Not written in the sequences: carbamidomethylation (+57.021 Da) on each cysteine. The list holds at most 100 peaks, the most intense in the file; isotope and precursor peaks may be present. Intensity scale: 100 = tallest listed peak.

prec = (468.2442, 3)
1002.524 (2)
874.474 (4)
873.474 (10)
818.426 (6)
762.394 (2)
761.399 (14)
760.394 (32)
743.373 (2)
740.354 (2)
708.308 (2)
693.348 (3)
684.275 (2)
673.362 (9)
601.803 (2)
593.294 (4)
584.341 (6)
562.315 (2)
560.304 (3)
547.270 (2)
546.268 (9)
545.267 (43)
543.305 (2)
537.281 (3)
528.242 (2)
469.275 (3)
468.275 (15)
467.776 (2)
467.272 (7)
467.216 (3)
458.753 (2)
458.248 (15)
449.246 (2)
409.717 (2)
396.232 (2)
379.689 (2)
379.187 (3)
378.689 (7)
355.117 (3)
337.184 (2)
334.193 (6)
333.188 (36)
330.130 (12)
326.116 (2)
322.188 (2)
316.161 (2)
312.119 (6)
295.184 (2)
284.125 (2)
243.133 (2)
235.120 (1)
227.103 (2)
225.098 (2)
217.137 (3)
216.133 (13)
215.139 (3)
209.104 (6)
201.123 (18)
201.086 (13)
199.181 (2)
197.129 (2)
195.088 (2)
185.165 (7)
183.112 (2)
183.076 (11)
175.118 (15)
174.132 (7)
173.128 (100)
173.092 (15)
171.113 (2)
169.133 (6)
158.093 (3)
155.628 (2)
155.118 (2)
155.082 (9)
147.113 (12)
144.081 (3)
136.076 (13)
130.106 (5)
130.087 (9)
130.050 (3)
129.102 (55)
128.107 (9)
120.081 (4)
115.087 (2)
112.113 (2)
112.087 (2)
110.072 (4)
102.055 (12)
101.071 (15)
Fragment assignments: 102.06 -> immonium E | 112.09 -> immonium R-NH3 | 158.09 -> y1-NH3 | 173.09 -> int(EA-CO) | 173.13 -> a2 | 174.13 -> a2 isotope | 175.12 -> y1 | 183.08 -> int(EA-H2O) | 183.11 -> b2-H2O | 201.09 -> int(EA) | 201.12 -> b2 | 215.14 -> int(EI-CO) | 216.13 -> int(SK) | 217.14 -> int(SK) isotope | 243.13 -> int(EI) | 312.12 -> int(EAE-H2O) | 316.16 -> y3-NH3 | 330.13 -> int(EAE) | 333.19 -> y3 | 334.19 -> y3 isotope | 337.18 -> y6++ | 528.24 -> y5-NH3 | 537.28 -> y10++ | 545.27 -> y5 | 546.27 -> y5 isotope | 547.27 -> y5 2nd isotope | 593.29 -> y11-NH3++ | 601.80 -> y11++ | 673.36 -> y6 | 743.37 -> y7-NH3 | 760.39 -> y7 | 761.40 -> y7 isotope | 873.47 -> y8 | 874.47 -> y8 isotope | 1002.52 -> y9
Suggested sequence: TVEAEISKPDGTR
Match confidence: near certain, 99%
Next best: -
PTMs: none | Theoretical neutral mass: 1401.7100 Da | Bond coverage: 9 of 12 | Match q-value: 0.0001 | Measured neutral mass: 1401.711 Da

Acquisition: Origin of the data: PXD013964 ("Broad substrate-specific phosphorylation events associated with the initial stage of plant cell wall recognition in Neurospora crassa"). Source organism: Neurospora crassa. Experimental condition: strain: FGSC 2489; genotype: wild type; medium: Vogel's salts, pre-grown on 2% sucrose; treatment: glucomannodextrins; dose: 2 mM; time: 2 minute. Protease used: trypsin. Source instrument: Q Exactive.